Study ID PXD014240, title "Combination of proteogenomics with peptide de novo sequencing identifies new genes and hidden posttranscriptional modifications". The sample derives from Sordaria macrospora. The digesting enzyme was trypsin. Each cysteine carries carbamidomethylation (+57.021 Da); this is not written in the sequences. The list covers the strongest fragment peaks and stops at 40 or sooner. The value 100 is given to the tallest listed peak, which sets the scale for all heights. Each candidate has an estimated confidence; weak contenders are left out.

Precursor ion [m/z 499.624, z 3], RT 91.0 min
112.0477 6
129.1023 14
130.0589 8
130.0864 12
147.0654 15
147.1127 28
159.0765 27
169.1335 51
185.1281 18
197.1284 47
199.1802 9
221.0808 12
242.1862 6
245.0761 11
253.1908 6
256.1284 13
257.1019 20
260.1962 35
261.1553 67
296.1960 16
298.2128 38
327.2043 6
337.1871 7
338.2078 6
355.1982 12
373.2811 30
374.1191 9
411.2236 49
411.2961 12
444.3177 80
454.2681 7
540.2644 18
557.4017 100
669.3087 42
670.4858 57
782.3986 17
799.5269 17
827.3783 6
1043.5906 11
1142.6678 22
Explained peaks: 129.1023: y1-H2O; 130.0864: y1-NH3; 147.1127: y1; 159.0765: b2; 169.1335: int PV-CO; 185.1281: int LA; 197.1284: int PV; 242.1862: y2-H2O; 245.0761: int DE; 256.1284: b3; 260.1962: y2; 296.1960: int PVV; 298.2128: int LLA; 327.2043: a4; 337.1871: b4-H2O; 355.1982: b4; 373.2811: y3; 374.1191: int DEE; 411.2236: int PVVD; 411.2961: int LLAL; 444.3177: y4; 454.2681: b5; 540.2644: int PVVDE; 557.4017: y5; 669.3087: int PVVDEE; 670.4858: y6; 799.5269: y7; 827.3783: b8; 1043.5906: y9; 1142.6678: y10
Hits:
- SAPVVDEELLALLK [99%]
Elemental formula: C68H117N15O22; Monoisotopic mass: 1495.8498 Da; Cleavages seen: 11 of 13; Measured neutral mass: 1495.850 Da; Order not fixed by the main ion series: S1-A2, D6-E7